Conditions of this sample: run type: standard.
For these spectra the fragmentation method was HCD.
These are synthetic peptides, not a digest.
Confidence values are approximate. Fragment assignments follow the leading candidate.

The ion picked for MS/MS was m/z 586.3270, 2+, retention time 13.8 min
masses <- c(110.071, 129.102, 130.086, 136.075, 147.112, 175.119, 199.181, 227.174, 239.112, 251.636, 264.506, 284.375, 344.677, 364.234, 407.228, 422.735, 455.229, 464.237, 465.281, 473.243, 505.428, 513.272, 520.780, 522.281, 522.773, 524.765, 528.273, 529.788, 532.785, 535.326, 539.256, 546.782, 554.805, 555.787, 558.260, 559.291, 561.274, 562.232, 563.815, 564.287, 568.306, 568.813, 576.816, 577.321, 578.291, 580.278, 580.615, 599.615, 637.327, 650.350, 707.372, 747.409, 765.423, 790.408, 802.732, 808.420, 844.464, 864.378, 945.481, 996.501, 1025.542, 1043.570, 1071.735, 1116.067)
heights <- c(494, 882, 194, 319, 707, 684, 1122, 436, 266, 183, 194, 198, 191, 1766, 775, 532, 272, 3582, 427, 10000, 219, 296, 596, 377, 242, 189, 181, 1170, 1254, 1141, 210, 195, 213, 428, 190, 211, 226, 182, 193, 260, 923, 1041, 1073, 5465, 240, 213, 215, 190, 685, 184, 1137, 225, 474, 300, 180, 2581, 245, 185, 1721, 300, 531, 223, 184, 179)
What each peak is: 110.071 (imm H); 129.102 (y1-H2O); 130.086 (y1-NH3); 136.075 (imm Y); 147.112 (y1); 199.181 (a2); 227.174 (b2); 239.112 (HT internal); 364.234 (b3); 407.228 (y3); 422.735 (b8-H2O^2); 464.237 (y8-H2O^2); 465.281 (b4); 473.243 (y8^2); 513.272 (b9^2); 520.780 (y9-H2O^2); 529.788 (y9^2); 535.326 (y4); 577.321 (precursor-H2O^2); 637.327 (b6); 650.350 (y5); 707.372 (y6); 747.409 (b7-H2O); 765.423 (b7); 790.408 (y7-H2O); 808.420 (y7); 844.464 (b8-H2O); 945.481 (y8); 1025.542 (b9)
Best candidate: LIHTGDKPYK, 99%
Mods: none | Molecular formula: C54H86N14O15 | Monoisotopic mass: 1170.6397 Da | Error: -0.2 ppm | Intensity explained: 77% | Cleavages seen: 8 of 9